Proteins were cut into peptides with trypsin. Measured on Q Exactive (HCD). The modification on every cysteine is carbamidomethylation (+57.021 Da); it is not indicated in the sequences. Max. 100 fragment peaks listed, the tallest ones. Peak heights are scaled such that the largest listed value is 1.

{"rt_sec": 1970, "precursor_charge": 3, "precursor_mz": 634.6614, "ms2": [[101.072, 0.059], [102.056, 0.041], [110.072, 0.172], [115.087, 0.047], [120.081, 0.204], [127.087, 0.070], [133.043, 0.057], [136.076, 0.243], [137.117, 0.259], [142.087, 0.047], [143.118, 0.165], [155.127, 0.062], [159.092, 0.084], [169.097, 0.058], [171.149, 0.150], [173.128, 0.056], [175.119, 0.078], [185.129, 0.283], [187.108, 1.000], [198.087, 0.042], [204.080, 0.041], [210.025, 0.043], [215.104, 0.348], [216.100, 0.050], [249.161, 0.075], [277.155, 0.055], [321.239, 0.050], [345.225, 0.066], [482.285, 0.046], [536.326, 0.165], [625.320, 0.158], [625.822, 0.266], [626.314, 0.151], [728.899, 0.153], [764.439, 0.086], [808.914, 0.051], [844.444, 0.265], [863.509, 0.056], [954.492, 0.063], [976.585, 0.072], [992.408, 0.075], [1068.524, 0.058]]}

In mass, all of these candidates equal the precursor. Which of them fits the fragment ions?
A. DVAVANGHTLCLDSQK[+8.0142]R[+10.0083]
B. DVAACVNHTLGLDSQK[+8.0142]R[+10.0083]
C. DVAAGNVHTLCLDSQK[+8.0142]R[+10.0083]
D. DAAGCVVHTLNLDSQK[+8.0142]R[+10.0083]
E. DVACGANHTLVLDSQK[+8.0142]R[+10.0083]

E - DVACGANHTLVLDSQK[+8.0142]R[+10.0083]. Series b and y, matched ions: 8 for A, 8 for B, 8 for C, 5 for D and 11 for E.

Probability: 99%
Annotated peaks:
185.129  y_1
321.239  y_2
536.326  y_4
764.439  y_6
863.509  y_7
976.585  y_8
728.899  y_13²⁺
808.914  y_14²⁺
844.444  y_15²⁺
215.104  b_2
626.314  b_12²⁺
187.108  a_2
198.087  SQ-H2O internal
216.100  SQ internal
101.072  immonium Q
110.072  immonium H
133.043  immonium C(cam)